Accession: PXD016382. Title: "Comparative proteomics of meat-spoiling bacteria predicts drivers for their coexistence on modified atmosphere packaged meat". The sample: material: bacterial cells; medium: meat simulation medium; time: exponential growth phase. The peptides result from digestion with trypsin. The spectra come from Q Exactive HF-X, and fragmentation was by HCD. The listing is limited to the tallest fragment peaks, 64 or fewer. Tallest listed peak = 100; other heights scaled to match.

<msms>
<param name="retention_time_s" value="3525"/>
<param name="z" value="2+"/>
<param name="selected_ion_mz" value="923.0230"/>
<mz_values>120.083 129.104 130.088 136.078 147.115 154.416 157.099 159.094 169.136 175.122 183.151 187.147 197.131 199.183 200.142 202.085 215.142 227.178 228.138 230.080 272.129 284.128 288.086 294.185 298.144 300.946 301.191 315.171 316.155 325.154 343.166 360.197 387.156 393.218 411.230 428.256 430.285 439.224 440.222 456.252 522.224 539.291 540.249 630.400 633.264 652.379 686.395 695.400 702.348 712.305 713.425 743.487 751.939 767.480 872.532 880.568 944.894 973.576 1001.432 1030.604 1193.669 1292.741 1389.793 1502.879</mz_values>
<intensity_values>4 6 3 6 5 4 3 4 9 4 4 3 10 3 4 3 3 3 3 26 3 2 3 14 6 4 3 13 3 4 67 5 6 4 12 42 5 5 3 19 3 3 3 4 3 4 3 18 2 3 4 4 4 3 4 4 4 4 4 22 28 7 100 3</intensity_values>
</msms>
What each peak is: y1+ 175.122 | y4+ 430.285 | y6+ 630.400 | y7+ 743.487 | y8+ 872.532 | y9+ 973.576 | y10+ 1030.604 | y11+ 1193.669 | y12+ 1292.741 | y13+ 1389.793 | y13++ 695.400 | y14+ 1502.879 | y14++ 751.939 | b2+ 228.138 | b3+ 343.166 | b4+ 456.252 | b6+ 652.379 | y8-NH3++ 428.256 | y13-H2O++ 686.395 | b3-H2O+ 325.154 | b4-NH3+ 439.224 | a2+ 200.142 | a3+ 315.171 | PV-CO internal 169.136 | LT-CO internal 187.147 | PV internal 197.131 | NN(deam)-CO internal 202.085 | LT internal 215.142 | NN(deam) internal 230.080 | PVY internal 360.197 | NN(deam)IP internal 440.222 | imm(Y) 136.078
Peptide candidates:
#1 INN(deam)IPVYGTELTVALAR 0.65
#2 IN(deam)NIPVYGTELTVALAR 0.30
From protein: Ribonuclease J (rnjB, A0A1D2KR52)
Location: 90-106